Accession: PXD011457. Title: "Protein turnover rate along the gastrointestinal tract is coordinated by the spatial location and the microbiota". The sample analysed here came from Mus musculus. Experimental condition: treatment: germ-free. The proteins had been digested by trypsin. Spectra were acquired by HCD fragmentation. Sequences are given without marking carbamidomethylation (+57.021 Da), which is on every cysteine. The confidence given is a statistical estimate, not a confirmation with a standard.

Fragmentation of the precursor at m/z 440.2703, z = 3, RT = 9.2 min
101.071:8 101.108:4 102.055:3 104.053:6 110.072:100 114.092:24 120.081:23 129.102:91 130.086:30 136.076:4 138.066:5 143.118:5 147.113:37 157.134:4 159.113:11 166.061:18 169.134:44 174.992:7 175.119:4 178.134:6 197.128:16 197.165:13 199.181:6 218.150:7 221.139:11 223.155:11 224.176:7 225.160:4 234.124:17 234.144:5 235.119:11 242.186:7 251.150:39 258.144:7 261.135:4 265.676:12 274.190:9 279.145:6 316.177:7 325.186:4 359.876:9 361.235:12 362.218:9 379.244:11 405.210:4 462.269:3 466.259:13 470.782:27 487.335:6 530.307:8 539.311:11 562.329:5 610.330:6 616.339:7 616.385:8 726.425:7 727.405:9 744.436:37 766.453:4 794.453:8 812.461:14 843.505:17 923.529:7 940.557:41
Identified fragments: imm Q = 101.071 | a1 = 101.108 | imm E = 102.055 | imm H = 110.072 | y1-H2O = 129.102 | y1-NH3 = 130.086 | y1 = 147.113 | int. PV-CO = 169.134 | int. PV = 197.128 | y2 = 218.150 | int. LH-CO = 223.155 | b2-H2O = 224.176 | b2-NH3 = 225.160 | int. HP = 235.119 | b2 = 242.186 | int. LH = 251.150 | int. PVQ = 325.186 | y9+++ = 359.876 | b3-H2O = 361.235 | b3-NH3 = 362.218 | b3 = 379.244 | y8-NH3++ = 462.269 | y8++ = 470.782 | y4 = 487.335 | y9-H2O++ = 530.307 | y9++ = 539.311 | int. PVQER = 610.330 | y6-H2O = 726.425 | y6-NH3 = 727.405 | y6 = 744.436 | y7 = 843.505 | y8-NH3 = 923.529 | y8 = 940.557
Putative IDs:
1. KLHPVQERIAK [99%]
Mods: none | Monoisotopic mass: 1317.7881 Da | Precursor error: +0.7 ppm | Matched intensity: 70% | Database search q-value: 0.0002 | Protein: Xanthine dehydrogenase/oxidase (Xdh, Q00519) | Neutral mass: 1317.789 Da